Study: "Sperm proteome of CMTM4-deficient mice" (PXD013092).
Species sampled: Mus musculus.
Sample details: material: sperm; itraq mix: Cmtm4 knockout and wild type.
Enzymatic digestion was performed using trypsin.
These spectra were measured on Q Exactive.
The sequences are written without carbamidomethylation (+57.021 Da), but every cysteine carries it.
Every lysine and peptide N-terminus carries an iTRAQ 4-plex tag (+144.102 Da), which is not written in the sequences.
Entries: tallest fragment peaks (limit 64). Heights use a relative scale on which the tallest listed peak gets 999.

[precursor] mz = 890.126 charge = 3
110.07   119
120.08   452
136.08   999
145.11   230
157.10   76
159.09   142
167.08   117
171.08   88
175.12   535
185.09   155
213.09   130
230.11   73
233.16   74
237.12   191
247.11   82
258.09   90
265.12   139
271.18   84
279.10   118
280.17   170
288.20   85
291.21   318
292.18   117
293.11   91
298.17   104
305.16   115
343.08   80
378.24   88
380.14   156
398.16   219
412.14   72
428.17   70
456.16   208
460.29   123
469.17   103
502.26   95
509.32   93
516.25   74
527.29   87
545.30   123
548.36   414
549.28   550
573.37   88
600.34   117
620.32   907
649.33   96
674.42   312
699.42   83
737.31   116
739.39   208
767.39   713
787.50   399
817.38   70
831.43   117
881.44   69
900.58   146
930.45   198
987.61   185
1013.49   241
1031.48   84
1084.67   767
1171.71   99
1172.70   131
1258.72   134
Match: FEQAFYTYDTSSPSILTLTAIR
Probability: 99%
Modifications: only the fixed ones; Elemental formula: C120[13C]3H186N27[15N]O38; Calculated monoisotopic mass: 2667.3554 Da; Protein: BOS complex subunit NOMO1 (Nomo1, Q6GQT9); Species: Mus musculus; Residues whose order the peaks leave open: E2-Q3, Y8-T10, T19-A20
Fragment matches:
110.07   119 (unknown)
120.08   452 (imm. F)
136.08   999 (imm. Y)
145.11   230 (cleaved tag)
157.10   76 (int(SP-CO))
159.09   142 (unknown)
167.08   117 (int(SP-H2O))
171.08   88 (unknown)
175.12   535 (y1)
185.09   155 (int(SP))
213.09   130 (unknown)
230.11   73 (unknown)
233.16   74 (unknown)
237.12   191 (int(YT-CO))
247.11   82 (int(YT-H2O))
258.09   90 (unknown)
265.12   139 (int(YT))
271.18   84 (y2-NH3)
279.10   118 (int(YD))
280.17   170 (int(PSI-H2O))
288.20   85 (y2)
291.21   318 (unknown)
292.18   117 (b1)
293.11   91 (unknown)
298.17   104 (int(PSI))
305.16   115 (unknown)
343.08   80 (unknown)
378.24   88 (unknown)
380.14   156 (int(TYD))
398.16   219 (unknown)
412.14   72 (unknown)
428.17   70 (unknown)
456.16   208 (unknown)
460.29   123 (y4)
469.17   103 (unknown)
502.26   95 (unknown)
509.32   93 (unknown)
516.25   74 (unknown)
527.29   87 (unknown)
545.30   123 (unknown)
548.36   414 (unknown)
549.28   550 (b3)
573.37   88 (y5)
600.34   117 (unknown)
620.32   907 (b4)
649.33   96 (unknown)
674.42   312 (y6)
699.42   83 (unknown)
737.31   116 (unknown)
739.39   208 (a5)
767.39   713 (b5)
787.50   399 (y7)
817.38   70 (unknown)
831.43   117 (unknown)
881.44   69 (unknown)
900.58   146 (y8)
930.45   198 (b6)
987.61   185 (y9)
1013.49   241 (b7-H2O)
1031.48   84 (b7)
1084.67   767 (y10)
1171.71   99 (y11)
1172.70   131 (unknown)
1258.72   134 (y12)